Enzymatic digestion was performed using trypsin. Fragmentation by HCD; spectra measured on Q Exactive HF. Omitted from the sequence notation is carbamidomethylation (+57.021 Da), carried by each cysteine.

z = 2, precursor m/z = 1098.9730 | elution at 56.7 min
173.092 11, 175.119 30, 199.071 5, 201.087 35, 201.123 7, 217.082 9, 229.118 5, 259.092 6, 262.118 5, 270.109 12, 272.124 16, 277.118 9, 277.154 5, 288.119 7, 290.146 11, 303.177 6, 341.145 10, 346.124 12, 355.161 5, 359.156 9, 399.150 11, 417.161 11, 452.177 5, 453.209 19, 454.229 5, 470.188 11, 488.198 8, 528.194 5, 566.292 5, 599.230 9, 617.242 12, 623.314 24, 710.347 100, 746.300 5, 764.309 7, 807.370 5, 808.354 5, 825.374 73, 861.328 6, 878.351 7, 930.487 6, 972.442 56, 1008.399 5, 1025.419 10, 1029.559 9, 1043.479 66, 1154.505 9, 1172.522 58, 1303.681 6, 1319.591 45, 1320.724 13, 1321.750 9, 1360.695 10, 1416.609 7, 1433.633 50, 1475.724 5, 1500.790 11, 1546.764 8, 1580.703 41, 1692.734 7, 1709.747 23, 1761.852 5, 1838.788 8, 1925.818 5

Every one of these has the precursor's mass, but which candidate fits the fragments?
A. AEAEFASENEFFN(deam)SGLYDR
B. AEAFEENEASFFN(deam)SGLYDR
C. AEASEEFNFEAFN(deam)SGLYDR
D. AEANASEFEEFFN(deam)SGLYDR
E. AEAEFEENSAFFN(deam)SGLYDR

Option C.

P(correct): 0.99
Explained peaks: {"175.12": "y1", "290.15": "y2", "453.21": "y3", "566.29": "y4", "623.31": "y5", "710.35": "y6", "825.37": "y7", "972.44": "y8", "1043.48": "y9", "1172.52": "y10", "1319.59": "y11", "1433.63": "y12", "1580.70": "y13", "1709.75": "y14", "1838.79": "y15", "1925.82": "y16", "201.09": "b2", "272.12": "b3", "359.16": "b4", "488.20": "b5", "617.24": "b6", "764.31": "b7", "878.35": "b8", "1025.42": "b9", "807.37": "y7-H2O", "808.35": "y7-NH3", "1154.51": "y10-H2O", "1416.61": "y12-NH3", "341.15": "b4-H2O", "470.19": "b5-H2O", "599.23": "b6-H2O", "746.30": "b7-H2O", "861.33": "b8-NH3", "1008.40": "b9-NH3", "173.09": "a2", "199.07": "internal-SE-H2O", "217.08": "internal-SE", "259.09": "internal-EE", "262.12": "internal-FN", "270.11": "internal-EAS-H2O", "277.12": "internal-EF", "277.15": "internal-LY", "288.12": "internal-EAS", "346.12": "internal-SEE", "417.16": "internal-EASE"}